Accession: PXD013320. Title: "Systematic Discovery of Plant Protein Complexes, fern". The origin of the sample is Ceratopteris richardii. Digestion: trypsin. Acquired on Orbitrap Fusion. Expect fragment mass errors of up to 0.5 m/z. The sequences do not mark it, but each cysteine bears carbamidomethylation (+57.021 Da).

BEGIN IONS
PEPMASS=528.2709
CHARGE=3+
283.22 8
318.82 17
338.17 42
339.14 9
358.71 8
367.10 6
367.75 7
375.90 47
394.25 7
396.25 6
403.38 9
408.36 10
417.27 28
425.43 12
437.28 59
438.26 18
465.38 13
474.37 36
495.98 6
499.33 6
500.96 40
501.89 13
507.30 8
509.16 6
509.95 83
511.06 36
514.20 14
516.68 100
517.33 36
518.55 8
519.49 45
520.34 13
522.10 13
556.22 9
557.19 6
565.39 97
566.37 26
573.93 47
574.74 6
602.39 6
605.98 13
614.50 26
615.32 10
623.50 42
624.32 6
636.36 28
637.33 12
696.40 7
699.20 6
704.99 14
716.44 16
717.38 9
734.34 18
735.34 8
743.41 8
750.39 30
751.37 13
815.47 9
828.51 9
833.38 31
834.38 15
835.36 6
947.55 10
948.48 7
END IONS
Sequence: EIHPEGAVNAQVYR
Reliability: 99%
Modified residues: none | Matched intensity: 65% | Cleavages seen: 8 of 13 | Observed mass: 1581.791 Da | Order not fixed by the main ion series: E1-H3, P4-A7
Ions assigned: 338.17: y2; 437.28: y3; 565.39: y4; 283.22: y4²⁺; 636.36: y5; 318.82: y5²⁺; 750.39: y6; 375.90: y6²⁺; 425.43: y7²⁺; 602.39: y11²⁺; 734.34: b7; 367.75: b7²⁺; 833.38: b8; 417.27: b8²⁺; 947.55: b9; 474.37: b9²⁺; 509.95: b10²⁺; 573.93: b11²⁺; 623.50: b12²⁺; 704.99: b13²⁺; 358.71: b7-H2O²⁺; 408.36: b8-H2O²⁺; 465.38: b9-H2O²⁺; 500.96: b10-H2O²⁺; 614.50: b12-H2O²⁺; 438.26: y3+i; 566.37: y4+i; 637.33: y5+i; 735.34: b7+i; 751.37: y6+i; 834.38: b8+i; 948.48: b9+i